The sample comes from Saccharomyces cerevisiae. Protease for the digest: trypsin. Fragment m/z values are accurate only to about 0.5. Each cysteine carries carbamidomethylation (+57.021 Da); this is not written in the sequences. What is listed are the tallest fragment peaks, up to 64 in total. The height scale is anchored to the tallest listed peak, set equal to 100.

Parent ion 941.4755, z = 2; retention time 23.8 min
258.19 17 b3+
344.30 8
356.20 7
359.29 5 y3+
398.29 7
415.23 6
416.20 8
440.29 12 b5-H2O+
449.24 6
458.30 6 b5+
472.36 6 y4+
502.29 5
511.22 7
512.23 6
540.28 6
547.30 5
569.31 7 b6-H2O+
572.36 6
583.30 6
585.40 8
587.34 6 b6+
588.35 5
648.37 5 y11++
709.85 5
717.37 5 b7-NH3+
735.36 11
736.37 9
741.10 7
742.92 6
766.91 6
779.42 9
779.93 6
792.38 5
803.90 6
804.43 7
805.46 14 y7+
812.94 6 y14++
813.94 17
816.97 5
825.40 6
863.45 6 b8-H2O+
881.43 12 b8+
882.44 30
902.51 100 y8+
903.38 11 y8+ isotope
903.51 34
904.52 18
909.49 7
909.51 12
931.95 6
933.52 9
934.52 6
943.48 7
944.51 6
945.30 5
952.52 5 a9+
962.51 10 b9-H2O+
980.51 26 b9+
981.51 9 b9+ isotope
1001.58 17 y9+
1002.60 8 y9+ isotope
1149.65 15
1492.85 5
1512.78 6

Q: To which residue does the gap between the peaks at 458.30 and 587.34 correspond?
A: Observed difference: 129.04. Matching residue: glutamate (E). Residue mass: 129.04.

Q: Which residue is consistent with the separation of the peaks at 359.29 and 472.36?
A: The spacing of 113.07 matches leucine or isoleucine (L/I), whose residue mass is 113.08.

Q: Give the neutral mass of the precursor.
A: 1880.936 Da [(m/z − 1.00728) × 2].

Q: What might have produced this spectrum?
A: GSLLSEM(ox)FVPMDSLAIR
Conf.: near certain, 99%